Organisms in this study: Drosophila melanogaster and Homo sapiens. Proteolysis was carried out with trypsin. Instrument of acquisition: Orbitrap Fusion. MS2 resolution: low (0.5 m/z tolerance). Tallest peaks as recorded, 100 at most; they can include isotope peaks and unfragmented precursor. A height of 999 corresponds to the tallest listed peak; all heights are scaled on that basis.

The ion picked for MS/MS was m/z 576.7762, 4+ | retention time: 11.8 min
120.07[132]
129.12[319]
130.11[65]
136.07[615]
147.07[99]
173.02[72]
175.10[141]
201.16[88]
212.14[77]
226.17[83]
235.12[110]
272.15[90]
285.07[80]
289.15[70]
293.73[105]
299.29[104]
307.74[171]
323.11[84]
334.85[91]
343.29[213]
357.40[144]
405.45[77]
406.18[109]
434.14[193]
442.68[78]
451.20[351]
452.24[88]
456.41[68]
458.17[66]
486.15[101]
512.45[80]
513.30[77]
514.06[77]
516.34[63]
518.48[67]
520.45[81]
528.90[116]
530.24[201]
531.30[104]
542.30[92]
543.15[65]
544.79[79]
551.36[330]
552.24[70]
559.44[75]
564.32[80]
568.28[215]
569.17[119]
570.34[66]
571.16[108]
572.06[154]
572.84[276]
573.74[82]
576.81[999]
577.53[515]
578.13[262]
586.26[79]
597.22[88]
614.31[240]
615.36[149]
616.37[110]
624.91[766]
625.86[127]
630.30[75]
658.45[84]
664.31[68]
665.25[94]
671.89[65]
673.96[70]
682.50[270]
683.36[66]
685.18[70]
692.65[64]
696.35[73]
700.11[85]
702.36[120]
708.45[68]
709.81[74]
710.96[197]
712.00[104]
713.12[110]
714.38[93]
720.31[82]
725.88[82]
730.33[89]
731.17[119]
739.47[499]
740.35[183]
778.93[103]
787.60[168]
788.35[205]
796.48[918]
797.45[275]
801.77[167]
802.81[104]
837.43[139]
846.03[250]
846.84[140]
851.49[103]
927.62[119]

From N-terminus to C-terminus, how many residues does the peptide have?
Length: 20 residues.

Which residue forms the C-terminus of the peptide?
Arginine, R.

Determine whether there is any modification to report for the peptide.
Nope.

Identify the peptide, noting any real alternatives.
KANHYVNGGDFGNREDQINR 0.99

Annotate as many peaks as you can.
120.07 [imm. F]; 136.07 [imm. Y]; 175.10 [y1]; 226.17 [b4++]; 289.15 [y2]; 307.74 [b5++]; 357.40 [b6++]; 451.20 [b4]; 452.24 [b4 isotope]; 528.90 [b10++]; 530.24 [y4]; 551.36 [y9++]; 614.31 [b5]; 624.91 [y10++]; 682.50 [y11++]; 710.96 [y12++ or b19+++]; 739.47 [y13++]; 796.48 [y14++]; 846.03 [y15++]; 927.62 [y16++]

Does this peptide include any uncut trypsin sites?
missed=2; after K1 and R14.

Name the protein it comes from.
Large ribosomal subunit protein uL30 (RpL7, P32100, Drosophila melanogaster), residues 227 to 246.

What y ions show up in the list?
y1, y2, y4, y9, y10, y11, y13, y14, y15 and y16.